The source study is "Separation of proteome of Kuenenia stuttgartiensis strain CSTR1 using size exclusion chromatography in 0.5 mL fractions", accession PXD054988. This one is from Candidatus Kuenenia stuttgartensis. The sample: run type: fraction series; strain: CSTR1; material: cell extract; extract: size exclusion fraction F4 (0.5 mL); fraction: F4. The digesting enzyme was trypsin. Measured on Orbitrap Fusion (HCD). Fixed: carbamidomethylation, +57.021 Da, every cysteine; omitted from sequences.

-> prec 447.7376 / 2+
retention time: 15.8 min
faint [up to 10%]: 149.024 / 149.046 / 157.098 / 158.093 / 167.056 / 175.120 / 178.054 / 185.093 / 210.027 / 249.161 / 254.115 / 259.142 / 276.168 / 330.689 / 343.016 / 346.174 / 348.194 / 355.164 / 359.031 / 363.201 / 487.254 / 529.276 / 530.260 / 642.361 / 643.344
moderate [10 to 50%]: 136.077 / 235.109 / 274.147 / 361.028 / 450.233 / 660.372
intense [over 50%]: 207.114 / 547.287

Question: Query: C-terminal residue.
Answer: Arginine [R].

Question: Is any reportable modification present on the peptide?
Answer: No, none.

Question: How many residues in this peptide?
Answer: 8 amino acid residues.

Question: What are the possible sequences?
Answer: AYLPSSTR [99%]

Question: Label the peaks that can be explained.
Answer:
136.077,Y immonium
157.098,internal PS-CO
158.093,y1-NH3
175.120,y1
185.093,internal PS
207.114,a2
235.109,b2
259.142,y2-NH3
274.147,y5 2+
276.168,y2
330.689,y6 2+
346.174,y3-NH3
348.194,b3
363.201,y3
450.233,y4
529.276,y5-H2O
530.260,y5-NH3
547.287,y5
642.361,y6-H2O
643.344,y6-NH3
660.372,y6